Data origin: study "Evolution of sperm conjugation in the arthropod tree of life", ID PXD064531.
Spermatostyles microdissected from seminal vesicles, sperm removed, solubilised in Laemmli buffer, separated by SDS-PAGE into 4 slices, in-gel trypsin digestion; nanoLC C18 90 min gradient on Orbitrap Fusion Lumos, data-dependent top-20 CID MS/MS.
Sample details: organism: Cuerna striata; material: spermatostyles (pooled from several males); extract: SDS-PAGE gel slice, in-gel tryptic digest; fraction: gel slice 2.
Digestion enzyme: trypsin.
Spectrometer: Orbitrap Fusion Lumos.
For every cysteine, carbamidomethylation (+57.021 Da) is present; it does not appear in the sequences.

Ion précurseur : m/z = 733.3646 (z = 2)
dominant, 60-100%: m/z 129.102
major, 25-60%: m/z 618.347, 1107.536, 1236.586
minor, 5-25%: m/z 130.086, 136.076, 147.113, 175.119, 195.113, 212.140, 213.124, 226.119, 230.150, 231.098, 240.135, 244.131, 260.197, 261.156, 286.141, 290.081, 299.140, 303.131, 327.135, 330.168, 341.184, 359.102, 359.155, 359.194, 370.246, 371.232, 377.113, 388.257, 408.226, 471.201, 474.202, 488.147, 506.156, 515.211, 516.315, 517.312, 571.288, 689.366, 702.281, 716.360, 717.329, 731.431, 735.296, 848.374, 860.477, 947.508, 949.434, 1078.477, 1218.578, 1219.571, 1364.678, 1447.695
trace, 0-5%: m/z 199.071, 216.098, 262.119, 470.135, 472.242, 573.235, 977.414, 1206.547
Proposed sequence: TKECSEITEQLK, very strong
Formula: C60H104N16O24S | Mass error: +1.1 ppm | Matched intensity: 65% | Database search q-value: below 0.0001 | Measured neutral mass: 1464.715 Da
Interpreted peaks: y1-H2O (129.10), y1-NH3 (130.09), y1 (147.11), b2-H2O (212.14), b2-NH3 (213.12), b2 (230.15), TE internal (231.10), y2 (260.20), EC internal (290.08), SEI internal (330.17), b3-H2O (341.18), ECS-H2O internal (359.10), TEQ internal (359.16), b3 (359.19), y3-H2O (370.25), y3-NH3 (371.23), ECS internal (377.11), y3 (388.26), ITEQ internal (472.24), ECSE internal (506.16), y5 (618.35), y6 (731.43), b6 (735.30), y7 (860.48), y8 (947.51), b8 (949.43), b9 (1078.48), y9 (1107.54), b10 (1206.55), y10-H2O (1218.58), y10-H2O isotope (1219.57), y10 (1236.59), y11 (1364.68)